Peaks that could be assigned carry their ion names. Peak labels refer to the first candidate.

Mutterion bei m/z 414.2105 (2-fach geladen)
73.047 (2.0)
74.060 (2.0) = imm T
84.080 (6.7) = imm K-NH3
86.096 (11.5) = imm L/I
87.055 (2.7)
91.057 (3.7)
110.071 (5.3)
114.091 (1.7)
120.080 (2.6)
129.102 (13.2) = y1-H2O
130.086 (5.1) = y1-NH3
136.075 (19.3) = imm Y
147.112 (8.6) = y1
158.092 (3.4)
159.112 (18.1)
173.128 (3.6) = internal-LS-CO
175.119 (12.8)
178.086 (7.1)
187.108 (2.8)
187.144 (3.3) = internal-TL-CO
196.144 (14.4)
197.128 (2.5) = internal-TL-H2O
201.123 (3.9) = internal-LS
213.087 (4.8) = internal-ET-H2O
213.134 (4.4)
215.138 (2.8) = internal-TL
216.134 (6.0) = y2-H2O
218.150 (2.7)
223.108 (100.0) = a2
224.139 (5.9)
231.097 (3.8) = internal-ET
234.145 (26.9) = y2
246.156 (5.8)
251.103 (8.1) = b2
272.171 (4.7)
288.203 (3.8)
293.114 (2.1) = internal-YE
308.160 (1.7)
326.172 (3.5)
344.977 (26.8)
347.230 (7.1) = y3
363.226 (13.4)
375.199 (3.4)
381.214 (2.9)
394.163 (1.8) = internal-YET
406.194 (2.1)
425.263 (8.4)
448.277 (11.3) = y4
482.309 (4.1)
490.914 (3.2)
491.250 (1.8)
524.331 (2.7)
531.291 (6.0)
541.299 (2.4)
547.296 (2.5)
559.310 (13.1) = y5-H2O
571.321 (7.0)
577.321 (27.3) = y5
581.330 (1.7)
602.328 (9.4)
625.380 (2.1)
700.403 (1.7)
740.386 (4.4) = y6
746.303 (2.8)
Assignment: SYETLSK [0.99]
Explained intensity: 58%
Backbone bonds with an ion: 6 of 6
Precursor neutral mass: 826.406 Da
Stretches of unproven order: none

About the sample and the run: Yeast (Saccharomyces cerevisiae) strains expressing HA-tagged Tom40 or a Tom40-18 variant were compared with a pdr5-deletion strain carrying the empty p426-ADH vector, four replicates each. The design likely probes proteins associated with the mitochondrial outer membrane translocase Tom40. The sample: organism: Saccharomyces cerevisiae. Protease used: trypsin. The technique used to fragment the peptides was HCD.